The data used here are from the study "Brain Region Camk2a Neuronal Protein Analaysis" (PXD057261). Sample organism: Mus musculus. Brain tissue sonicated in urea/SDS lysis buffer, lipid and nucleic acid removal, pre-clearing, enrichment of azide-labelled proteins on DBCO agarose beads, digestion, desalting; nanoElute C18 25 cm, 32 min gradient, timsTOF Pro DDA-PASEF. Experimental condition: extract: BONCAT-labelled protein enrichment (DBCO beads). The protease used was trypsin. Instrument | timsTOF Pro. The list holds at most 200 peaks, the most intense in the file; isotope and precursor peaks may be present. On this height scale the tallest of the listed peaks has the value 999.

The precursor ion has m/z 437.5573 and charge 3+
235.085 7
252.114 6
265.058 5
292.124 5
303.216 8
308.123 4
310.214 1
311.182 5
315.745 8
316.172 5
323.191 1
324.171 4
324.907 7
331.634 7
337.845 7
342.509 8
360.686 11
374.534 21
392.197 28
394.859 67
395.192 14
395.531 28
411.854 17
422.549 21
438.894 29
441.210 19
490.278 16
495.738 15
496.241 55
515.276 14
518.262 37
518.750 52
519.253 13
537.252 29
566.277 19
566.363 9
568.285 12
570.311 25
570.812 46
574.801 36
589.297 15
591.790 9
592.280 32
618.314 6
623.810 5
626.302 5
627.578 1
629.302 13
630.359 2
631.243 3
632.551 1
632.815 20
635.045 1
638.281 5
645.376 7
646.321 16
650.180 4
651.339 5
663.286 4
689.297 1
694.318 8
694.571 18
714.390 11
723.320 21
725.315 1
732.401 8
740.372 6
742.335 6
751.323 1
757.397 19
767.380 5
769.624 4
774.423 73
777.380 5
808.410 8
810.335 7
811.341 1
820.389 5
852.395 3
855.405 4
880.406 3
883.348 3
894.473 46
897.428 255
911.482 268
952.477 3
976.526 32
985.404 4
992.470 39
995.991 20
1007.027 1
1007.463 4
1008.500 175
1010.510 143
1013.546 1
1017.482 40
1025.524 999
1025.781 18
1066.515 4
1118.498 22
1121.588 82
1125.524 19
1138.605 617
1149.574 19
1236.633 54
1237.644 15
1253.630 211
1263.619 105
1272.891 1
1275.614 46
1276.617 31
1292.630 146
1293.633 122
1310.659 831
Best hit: GDINHERGERK
Confidence: very high
Modified residues: none
Molecular formula: C52H87N21O19
Intensity explained: 61%
Bonds covered: 7 of 10
Taxon: Mus musculus
Residues whose order the peaks leave open: R7-E9, R10-K11
Peak identities: 303.22 -> y2, 323.19 -> y5^2, 537.25 -> internal NHER, 618.31 -> y10-18^2, 645.38 -> y5, 757.40 -> y6-17, 774.42 -> y6, 911.48 -> y7, 1008.50 -> y8-17, 1025.52 -> y8, 1121.59 -> y9-17, 1138.61 -> y9, 1253.63 -> y10, 1310.66 -> precursor